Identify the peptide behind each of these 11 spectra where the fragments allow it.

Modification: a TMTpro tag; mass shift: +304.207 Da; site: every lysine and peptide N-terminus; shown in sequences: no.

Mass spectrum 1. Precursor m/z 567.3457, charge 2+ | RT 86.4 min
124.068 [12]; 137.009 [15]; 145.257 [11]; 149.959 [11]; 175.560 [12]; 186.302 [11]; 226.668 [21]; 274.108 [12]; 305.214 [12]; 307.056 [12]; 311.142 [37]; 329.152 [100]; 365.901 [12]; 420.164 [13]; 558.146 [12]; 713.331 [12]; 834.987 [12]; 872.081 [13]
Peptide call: unassigned

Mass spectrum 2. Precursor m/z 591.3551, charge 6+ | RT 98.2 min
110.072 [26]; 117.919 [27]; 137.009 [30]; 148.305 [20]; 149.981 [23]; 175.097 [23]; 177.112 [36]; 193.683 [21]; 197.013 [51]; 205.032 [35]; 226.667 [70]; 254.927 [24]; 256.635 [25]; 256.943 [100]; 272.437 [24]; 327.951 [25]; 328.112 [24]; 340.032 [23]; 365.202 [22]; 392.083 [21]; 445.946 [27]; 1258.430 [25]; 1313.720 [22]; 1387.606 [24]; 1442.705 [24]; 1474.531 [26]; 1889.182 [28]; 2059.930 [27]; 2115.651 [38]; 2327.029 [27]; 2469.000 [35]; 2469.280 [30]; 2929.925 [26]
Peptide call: not identified

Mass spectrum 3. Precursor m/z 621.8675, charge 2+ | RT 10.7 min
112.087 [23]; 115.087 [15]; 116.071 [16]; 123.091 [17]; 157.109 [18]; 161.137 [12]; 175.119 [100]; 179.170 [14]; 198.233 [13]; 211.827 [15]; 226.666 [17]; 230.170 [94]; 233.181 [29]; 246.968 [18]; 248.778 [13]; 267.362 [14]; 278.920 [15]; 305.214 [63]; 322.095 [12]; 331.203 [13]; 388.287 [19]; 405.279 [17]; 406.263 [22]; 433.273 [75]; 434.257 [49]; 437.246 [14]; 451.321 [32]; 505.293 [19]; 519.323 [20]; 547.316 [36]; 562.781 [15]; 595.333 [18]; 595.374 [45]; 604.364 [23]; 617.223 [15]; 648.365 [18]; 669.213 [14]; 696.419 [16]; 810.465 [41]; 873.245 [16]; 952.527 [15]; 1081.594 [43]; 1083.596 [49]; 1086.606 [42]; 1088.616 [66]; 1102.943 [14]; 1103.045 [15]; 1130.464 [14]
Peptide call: no peptide assigned

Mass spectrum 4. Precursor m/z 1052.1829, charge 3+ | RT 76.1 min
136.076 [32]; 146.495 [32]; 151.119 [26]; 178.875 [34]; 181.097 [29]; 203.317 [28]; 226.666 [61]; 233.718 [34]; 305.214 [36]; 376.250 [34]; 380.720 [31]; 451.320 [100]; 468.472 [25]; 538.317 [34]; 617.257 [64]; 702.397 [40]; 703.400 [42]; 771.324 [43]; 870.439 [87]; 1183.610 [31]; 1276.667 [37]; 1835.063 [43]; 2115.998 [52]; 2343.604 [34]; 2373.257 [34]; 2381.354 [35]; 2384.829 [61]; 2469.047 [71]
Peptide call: unidentified

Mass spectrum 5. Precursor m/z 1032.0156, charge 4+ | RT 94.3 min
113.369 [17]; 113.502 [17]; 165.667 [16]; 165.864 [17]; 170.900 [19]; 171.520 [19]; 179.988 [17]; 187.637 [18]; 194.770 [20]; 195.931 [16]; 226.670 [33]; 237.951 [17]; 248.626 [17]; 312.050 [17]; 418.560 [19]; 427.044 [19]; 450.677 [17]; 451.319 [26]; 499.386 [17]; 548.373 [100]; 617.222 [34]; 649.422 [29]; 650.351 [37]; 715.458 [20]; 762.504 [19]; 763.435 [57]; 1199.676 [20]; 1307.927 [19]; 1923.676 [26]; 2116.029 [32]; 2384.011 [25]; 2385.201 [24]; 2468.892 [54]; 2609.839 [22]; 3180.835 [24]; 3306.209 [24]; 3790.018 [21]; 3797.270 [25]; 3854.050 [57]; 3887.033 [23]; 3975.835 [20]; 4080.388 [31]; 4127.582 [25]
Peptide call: unassigned

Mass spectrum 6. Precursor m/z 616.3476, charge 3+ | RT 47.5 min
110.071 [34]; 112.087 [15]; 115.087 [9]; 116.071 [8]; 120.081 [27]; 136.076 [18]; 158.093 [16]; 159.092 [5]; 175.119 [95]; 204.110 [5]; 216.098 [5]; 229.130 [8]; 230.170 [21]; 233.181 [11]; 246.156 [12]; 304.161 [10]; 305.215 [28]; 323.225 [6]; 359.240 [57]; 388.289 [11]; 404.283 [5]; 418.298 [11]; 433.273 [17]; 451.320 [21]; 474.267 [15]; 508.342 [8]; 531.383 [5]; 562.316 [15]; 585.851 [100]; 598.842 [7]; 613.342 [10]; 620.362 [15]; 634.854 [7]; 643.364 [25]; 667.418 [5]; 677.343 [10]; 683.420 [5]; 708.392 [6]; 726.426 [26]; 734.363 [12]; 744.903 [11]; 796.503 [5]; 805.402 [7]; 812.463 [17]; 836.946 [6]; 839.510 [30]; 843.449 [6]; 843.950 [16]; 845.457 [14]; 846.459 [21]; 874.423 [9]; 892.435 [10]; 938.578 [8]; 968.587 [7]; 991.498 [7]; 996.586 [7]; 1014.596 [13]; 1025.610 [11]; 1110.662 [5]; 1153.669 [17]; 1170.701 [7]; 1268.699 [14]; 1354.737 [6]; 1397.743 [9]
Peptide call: not identified

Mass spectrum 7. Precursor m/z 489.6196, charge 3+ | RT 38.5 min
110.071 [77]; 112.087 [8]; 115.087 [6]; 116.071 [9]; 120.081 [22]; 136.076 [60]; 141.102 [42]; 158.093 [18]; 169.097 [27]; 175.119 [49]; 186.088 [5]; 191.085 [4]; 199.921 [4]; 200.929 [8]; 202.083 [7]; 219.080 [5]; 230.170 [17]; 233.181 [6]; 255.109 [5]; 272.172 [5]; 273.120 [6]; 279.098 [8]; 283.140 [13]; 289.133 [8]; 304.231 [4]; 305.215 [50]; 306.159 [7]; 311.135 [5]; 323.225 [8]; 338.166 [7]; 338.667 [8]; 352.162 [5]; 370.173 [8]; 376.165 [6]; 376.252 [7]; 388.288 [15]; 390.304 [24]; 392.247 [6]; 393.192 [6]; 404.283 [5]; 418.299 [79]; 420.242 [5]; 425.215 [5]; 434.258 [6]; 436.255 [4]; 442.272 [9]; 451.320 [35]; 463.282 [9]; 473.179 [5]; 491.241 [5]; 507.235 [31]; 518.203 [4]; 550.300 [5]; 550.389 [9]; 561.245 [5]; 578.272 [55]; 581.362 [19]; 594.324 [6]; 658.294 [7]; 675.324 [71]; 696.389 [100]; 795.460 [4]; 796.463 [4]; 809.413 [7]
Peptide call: no reliable match

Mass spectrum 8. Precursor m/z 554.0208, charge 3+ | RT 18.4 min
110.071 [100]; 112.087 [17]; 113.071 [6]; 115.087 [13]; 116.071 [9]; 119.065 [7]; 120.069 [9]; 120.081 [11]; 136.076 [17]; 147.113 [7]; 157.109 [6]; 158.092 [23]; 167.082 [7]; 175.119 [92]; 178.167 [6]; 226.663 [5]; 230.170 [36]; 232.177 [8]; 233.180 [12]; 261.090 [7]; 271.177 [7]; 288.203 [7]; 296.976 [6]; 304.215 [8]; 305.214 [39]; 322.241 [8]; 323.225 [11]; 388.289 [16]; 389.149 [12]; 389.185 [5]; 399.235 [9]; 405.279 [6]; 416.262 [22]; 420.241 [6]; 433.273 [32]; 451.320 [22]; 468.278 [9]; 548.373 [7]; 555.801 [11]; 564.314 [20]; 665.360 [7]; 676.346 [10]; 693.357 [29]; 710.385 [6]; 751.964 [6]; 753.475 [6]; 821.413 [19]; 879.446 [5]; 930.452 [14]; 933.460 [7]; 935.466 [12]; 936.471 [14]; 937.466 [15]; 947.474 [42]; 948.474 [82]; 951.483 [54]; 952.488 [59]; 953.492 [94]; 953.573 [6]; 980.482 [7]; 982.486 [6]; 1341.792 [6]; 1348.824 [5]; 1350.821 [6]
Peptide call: no confident match

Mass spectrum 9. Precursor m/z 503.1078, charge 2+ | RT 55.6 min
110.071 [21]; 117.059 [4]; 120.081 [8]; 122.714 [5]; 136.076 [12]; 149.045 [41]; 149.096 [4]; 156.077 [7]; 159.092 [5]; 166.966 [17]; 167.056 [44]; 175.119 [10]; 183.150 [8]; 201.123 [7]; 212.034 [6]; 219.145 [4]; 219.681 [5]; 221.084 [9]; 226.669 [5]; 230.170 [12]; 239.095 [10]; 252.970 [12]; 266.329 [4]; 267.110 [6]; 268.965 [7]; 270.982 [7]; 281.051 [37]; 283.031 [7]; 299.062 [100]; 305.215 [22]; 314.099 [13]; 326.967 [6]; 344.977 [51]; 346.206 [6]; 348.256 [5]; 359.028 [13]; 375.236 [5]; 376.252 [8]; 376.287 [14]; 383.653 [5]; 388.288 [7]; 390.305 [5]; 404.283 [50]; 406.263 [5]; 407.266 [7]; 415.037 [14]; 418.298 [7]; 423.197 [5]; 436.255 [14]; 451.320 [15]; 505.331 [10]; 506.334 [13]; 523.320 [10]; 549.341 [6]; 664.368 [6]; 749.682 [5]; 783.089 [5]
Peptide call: not identified

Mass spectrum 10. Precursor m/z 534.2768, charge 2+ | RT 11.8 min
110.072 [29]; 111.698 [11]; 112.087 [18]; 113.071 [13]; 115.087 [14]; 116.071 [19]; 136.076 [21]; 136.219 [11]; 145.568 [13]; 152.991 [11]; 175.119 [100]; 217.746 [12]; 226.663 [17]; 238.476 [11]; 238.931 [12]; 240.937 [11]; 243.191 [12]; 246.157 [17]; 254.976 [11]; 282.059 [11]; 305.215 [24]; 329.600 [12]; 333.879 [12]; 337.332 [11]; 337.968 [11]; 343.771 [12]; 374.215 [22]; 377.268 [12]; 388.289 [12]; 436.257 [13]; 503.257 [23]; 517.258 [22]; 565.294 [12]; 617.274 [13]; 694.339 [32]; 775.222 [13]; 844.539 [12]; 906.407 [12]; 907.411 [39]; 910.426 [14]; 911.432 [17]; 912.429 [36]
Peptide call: unidentified

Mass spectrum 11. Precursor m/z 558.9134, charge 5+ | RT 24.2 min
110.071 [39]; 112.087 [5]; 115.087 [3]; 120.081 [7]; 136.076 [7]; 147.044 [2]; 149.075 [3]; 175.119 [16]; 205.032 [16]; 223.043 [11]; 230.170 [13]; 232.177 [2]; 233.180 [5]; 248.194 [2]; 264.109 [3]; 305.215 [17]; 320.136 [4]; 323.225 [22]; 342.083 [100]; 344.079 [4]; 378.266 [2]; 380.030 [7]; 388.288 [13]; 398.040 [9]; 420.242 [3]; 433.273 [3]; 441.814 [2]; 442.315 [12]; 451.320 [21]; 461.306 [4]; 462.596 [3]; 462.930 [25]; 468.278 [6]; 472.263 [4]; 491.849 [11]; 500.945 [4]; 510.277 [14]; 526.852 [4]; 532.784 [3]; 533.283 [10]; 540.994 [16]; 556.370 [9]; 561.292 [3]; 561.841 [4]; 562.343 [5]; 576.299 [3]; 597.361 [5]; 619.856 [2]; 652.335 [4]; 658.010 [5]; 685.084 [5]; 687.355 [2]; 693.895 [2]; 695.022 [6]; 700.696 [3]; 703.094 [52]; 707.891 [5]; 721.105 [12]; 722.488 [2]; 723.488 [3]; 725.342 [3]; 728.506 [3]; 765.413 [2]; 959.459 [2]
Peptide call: no peptide assigned

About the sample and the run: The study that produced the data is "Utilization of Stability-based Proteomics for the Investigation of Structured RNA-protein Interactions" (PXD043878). Source species: Homo sapiens. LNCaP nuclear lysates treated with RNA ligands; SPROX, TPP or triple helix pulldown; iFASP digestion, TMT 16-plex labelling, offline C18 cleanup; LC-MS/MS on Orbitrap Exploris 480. Sample details: strain: LNCaP; material: nuclear lysate. The proteins underwent trypsin digestion. The mass spectrometer used was Orbitrap Exploris 480, with HCD as the fragmentation method.